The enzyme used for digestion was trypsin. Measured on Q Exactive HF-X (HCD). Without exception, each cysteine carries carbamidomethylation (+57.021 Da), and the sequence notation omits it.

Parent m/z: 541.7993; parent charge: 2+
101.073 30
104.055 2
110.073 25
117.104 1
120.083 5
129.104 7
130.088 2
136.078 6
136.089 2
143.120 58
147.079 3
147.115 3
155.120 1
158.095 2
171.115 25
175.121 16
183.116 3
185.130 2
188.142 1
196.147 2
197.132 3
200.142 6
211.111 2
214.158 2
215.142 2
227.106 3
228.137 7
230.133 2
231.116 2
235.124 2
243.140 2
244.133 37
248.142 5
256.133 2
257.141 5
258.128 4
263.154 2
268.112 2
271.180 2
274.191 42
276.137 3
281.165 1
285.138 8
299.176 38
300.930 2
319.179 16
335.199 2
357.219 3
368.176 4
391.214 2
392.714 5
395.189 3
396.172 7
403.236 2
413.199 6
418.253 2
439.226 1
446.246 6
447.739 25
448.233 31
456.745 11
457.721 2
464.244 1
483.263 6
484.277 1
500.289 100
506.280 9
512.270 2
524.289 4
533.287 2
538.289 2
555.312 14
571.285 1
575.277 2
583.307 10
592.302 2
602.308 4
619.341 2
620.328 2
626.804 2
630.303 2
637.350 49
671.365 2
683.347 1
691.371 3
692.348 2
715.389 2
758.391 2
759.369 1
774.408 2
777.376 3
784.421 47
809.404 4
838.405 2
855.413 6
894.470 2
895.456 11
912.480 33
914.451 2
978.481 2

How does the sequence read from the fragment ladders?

The precursor at m/z 541.7993 with charge 2+ has a neutral mass of 1081.584 Da.

y series from the C-terminal end, starting value H2O + H+ (19.018):
y1 175.121: +156.103 = R
y2 274.191: +99.070 = V
y3 403.236: +129.045 = E
y4 500.289: +97.053 = P
y5 637.350: +137.061 = H
y6 784.421: +147.071 = F
y7 912.480: +128.059 = Q
MH+ minus the last y ion: 170.11 = perhaps A + V, or G + L/I (order unknown)

b-ion series, N-terminus onward, starting at 1.007 (a proton):
b2 171.115: +170.108 = perhaps A + V, or G + L/I (order unknown)
b3 299.176: +128.061 = Q
b4 446.246: +147.070 = F
b5 583.307: +137.061 = H
b7 809.404: +226.097 = perhaps E + P (order unknown)
From the final b ion to the whole peptide (MH+ minus water): 255.18 = perhaps R + V (order unknown)

From these steps alone: [gap 170.108]QFHPEVR.

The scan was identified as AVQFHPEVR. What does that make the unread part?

AV weighs 170.106, for the gap of 170.108.
Peptide mass: 1081.567 Da (calculated).

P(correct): 0.99
Peak assignments:
  175.121 y(1)
  274.191 y(2)
  403.236 y(3)
  500.289 y(4)
  637.350 y(5)
  319.179 y(5)++
  784.421 y(6)
  392.714 y(6)++
  912.480 y(7)
  456.745 y(7)++
  506.280 y(8)++
  171.115 b(2)
  299.176 b(3)
  446.246 b(4)
  583.307 b(5)
  809.404 b(7)
  158.095 y(1)-NH3
  483.263 y(4)-NH3
  619.341 y(5)-H2O
  620.328 y(5)-NH3
  894.470 y(7)-H2O
  895.456 y(7)-NH3
  447.739 y(7)-H2O++
  448.233 y(7)-NH3++
  281.165 b(3)-H2O
  143.120 a(2)
  271.180 a(3)
  418.253 a(4)
  555.312 a(5)
  533.287 precursor-NH3++
  200.142 int. VQ-CO
  227.106 int. PE
  228.137 int. VQ
  235.124 int. HP
  248.142 int. QF-CO
  257.141 int. FH-CO
  276.137 int. QF
  285.138 int. FH
  413.199 int. QFH
  512.270 int. VQFH
  101.073 imm Q
  110.073 imm H
  120.083 imm F